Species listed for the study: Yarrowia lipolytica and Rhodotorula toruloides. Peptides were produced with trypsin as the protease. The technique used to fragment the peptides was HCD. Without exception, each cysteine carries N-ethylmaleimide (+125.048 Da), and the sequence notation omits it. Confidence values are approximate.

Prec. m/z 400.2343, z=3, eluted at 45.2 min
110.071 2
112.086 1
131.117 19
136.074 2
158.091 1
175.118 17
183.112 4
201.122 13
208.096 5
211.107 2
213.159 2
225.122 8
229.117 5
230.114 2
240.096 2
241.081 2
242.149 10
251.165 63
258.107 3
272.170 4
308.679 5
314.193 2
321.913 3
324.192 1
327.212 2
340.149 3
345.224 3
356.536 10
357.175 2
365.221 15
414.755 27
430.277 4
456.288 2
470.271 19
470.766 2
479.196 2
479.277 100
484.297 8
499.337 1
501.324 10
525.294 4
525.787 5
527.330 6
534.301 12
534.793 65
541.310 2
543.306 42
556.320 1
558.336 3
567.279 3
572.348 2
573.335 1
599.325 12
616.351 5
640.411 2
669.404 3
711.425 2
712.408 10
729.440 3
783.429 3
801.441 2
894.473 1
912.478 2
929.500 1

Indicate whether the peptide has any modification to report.
No, none.

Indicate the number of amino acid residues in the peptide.
Length: 10 residues.

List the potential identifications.
LQEVLDGLRR (99%)

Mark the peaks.
112.086 [imm R-NH3], 158.091 [y1-NH3], 175.118 [y1], 201.122 [internal-EV-CO], 211.107 [internal-EV-H2O], 213.159 [internal-VL], 225.122 [b2-NH3], 229.117 [internal-EV], 230.114 [internal-QE-CO], 240.096 [internal-QE-H2O], 242.149 [b2], 251.165 [y4++], 258.107 [internal-QE], 308.679 [y5++], 314.193 [y2-NH3], 327.212 [internal-GLR], 357.175 [internal-QEV], 365.221 [y6++], 414.755 [y7++], 470.271 [y8-H2O++], 470.766 [y8-NH3++], 479.277 [y8++], 484.297 [y4-NH3], 501.324 [y4], 534.301 [y9-H2O++], 534.793 [y9-NH3++], 543.306 [y9++], 599.325 [y5-NH3], 616.351 [y5], 711.425 [y6-H2O], 712.408 [y6-NH3], 729.440 [y6]

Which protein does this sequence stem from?
Thiamin pyrophosphokinase-related protein (Rt10032_c05g2156, A0A511KCN1, Rhodotorula toruloides), residues 269 to 278; number of other genes with the same peptide: 2.